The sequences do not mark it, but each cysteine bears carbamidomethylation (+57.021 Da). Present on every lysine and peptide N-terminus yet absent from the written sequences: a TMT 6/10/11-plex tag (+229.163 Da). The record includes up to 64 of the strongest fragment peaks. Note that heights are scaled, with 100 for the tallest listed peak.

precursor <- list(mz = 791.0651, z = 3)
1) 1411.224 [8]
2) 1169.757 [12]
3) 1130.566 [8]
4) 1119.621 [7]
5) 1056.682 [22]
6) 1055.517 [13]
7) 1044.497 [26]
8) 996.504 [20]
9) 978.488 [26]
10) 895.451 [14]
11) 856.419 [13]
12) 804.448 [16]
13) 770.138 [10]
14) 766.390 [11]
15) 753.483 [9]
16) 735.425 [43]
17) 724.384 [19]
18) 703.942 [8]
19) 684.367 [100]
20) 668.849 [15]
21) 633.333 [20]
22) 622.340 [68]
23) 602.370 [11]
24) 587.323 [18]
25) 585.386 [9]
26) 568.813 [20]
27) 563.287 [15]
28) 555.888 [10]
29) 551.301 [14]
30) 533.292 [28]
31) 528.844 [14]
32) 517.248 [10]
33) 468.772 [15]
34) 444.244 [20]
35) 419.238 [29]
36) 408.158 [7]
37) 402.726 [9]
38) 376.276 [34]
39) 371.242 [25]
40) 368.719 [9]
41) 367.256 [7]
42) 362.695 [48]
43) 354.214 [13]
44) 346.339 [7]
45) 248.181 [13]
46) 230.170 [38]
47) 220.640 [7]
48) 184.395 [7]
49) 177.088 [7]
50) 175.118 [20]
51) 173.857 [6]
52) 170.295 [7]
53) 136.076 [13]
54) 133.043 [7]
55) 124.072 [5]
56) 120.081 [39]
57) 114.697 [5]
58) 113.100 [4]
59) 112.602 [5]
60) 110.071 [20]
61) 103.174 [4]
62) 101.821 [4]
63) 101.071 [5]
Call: SAYALCTFALSTGDPSEPVR
Certainty: 99%
Not ruled out: n/a
Mods: only the fixed ones | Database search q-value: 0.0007 | From protein: Inosine triphosphate pyrophosphatase (ITPA, A0ABI8AJ92) | Protein positions: 140-159 | Order not shown by the fragments: S1-Y3, F8-L10, S11-T12, G13-D14, S16-E17, P18-V19
Peak annotations:
120.08: F immonium
133.04: C(cam) immonium
136.08: Y immonium
175.12: y1
230.17: intact tag
354.21: y3-NH3
371.24: y3
533.29: b3-H2O
551.30: b3
587.32: y5
622.34: b4
684.37: y6
735.43: b5
856.42: y8
895.45: b6
978.49: b7-H2O
996.50: b7
1044.50: y10

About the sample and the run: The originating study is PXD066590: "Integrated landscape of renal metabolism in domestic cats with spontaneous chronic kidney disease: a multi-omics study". The sample was sourced from Felis catus. Enzyme used for proteolysis: trypsin. Instrument used: Orbitrap Fusion Lumos.